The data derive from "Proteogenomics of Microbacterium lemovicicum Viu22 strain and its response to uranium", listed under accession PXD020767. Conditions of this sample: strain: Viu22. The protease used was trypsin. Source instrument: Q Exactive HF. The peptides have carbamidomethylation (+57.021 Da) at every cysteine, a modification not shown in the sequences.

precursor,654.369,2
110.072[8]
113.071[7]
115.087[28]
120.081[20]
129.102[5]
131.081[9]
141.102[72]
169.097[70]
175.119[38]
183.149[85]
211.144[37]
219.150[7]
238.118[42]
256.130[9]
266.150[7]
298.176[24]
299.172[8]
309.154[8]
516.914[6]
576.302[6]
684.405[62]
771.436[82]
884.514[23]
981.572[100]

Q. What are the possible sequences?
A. GTPAPISPGEILR - 99%

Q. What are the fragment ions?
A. 175.119 [y1]; 684.405 [y6]; 771.436 [y7]; 884.514 [y8]; 981.572 [y9]; 256.130 [b3]; 238.118 [b3-H2O]; 309.154 [b4-H2O]; 131.081 [a2]; 141.102 [int. PA-CO]; 169.097 [int. PA]; 183.149 [int. PI-CO]; 211.144 [int. PI]; 266.150 [int. PAP]; 298.176 [int. PIS]

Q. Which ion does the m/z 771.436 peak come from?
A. For m/z 771.436, the assignment is y7: the last 7 residues (SPGEILR), charge 1+.

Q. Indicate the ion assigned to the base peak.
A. At m/z 981.572 the ion is y9, which denotes the last 9 residues (PISPGEILR), charge 1+.

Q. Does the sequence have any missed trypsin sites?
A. The peptide contains none.